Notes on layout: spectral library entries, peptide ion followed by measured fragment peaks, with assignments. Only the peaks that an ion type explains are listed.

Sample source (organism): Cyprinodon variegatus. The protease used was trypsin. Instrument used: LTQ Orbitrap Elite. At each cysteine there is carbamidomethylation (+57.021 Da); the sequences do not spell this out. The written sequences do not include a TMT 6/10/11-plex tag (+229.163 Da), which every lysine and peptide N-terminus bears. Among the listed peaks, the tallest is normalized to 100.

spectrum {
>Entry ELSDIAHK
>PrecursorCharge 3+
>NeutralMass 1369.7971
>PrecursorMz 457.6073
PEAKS
110.071:39 = imm H
209.102:2 = internal AH
230.170:43 = tag ion
331.218:2 = a1
359.213:15 = b1
376.276:52 = y1
444.301:2 = a2
472.297:13 = b2
513.335:62 = y2
541.317:5 = b3-H2O
559.329:9 = b3
584.372:15 = y3
674.357:100 = b4
787.439:13 = b5
858.483:3 = b6
}
Estimated probability: 99%

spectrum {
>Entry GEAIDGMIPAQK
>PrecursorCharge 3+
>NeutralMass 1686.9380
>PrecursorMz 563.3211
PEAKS
104.053:19 = imm M
230.170:55 = tag ion
376.276:26 = y1
416.234:16 = b2
487.272:49 = b3
504.334:24 = y2
572.360:7 = a4
575.373:37 = y3
600.354:9 = b4
672.424:71 = y4
715.383:56 = b5
772.404:100 = b6
875.451:24 = a7
903.439:22 = b7
}
Estimated probability: 99%

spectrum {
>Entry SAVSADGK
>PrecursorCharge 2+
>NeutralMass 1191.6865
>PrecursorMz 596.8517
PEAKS
230.170:100 = tag ion
289.207:15 = a1
317.202:26 = b1
360.245:16 = a2
376.275:10 = y1
388.239:47 = b2
433.297:57 = y2
459.313:14 = a3
487.307:31 = b3
548.326:15 = y3
574.339:24 = b4
587.848:3 = precursor-H2O(2+)
619.359:7 = y4
627.362:3 = b5-H2O
645.377:7 = b5
706.394:28 = y5
760.404:27 = b6
805.460:5 = y6
817.422:4 = b7
876.494:11 = y7
1192.692:69 = precursor
}
Estimated probability: 99%

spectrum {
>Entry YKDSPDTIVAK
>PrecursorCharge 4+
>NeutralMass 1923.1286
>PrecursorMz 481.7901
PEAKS
230.170:16 = tag ion
365.240:1 = a1
375.749:2 = b2(2+)
376.276:20 = y1
393.234:2 = b1
447.313:34 = y2
546.380:21 = y3
680.881:2 = b8-H2O(2+)
865.517:36 = b3
934.540:4 = b4-H2O
952.551:22 = b4
1164.627:100 = b6
1237.682:12 = a7
1247.668:15 = b7-H2O
1265.680:21 = b7
1350.768:3 = a8
1378.755:5 = b8
}
Estimated probability: 99%

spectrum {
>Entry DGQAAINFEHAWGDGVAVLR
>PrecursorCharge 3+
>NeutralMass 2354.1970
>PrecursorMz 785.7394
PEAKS
110.071:100 = imm H
120.081:26 = imm F
159.093:15 = imm W
175.119:27 = y1
209.104:21 = internal HA
228.135:14 = internal IN
230.171:22 = tag ion
249.099:11 = internal EH-H2O
267.110:12 = internal EH
327.202:11 = internal GVAV
502.282:18 = a3
530.277:44 = b3
573.317:13 = a4
601.315:83 = b4
614.398:55 = y6
672.351:99 = b5
899.475:59 = b7
972.522:72 = y9
1043.554:49 = y10
1046.547:24 = b8
1175.578:32 = b9
}
Estimated probability: 99%